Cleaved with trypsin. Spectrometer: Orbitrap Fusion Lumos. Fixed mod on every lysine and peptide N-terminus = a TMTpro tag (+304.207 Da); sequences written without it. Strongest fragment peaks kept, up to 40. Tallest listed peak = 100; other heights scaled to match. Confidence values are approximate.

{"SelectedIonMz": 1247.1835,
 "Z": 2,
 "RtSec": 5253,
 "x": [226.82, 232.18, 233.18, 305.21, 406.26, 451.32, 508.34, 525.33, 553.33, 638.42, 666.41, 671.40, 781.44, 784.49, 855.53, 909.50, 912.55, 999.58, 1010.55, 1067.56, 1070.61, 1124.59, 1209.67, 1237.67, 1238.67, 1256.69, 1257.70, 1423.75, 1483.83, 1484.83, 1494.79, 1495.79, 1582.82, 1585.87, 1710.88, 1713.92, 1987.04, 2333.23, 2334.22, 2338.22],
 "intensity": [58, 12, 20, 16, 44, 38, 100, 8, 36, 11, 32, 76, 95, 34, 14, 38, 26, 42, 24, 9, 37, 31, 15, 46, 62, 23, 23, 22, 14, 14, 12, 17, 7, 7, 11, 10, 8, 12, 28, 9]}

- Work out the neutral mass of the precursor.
  2492.352 Da, from (m/z − 1.00728) × 2.

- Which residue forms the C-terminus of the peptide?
  K, lysine.

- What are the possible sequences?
  TFLDQTGGLWASGALYGK [0.99]

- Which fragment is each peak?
  305.21 [cleaved tag], 406.26 [b1], 451.32 [y1], 508.34 [y2], 525.33 [a2], 553.33 [b2], 638.42 [a3], 666.41 [b3], 671.40 [y3], 781.44 [b4], 784.49 [y4], 855.53 [y5], 909.50 [b5], 912.55 [y6], 999.58 [y7], 1010.55 [b6], 1067.56 [b7], 1070.61 [y8], 1124.59 [b8], 1209.67 [a9], 1237.67 [b9], 1238.67 [parent-NH3++], 1256.69 [y9], 1257.70 [y9 isotope], 1423.75 [b10], 1483.83 [y12], 1484.83 [y12 isotope], 1494.79 [b11], 1495.79 [b11 isotope]

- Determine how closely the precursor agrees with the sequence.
  The m/z should be 1247.1853 in theory, so the error is -1.4 ppm.

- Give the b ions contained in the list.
  b1, b2, b3, b4, b5, b6, b7, b8, b9, b10 and b11.

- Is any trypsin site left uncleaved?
  It has none.

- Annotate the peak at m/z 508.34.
  The peak at m/z 508.34 is the ion y2, which here means the last 2 residues (GK), charge 1+.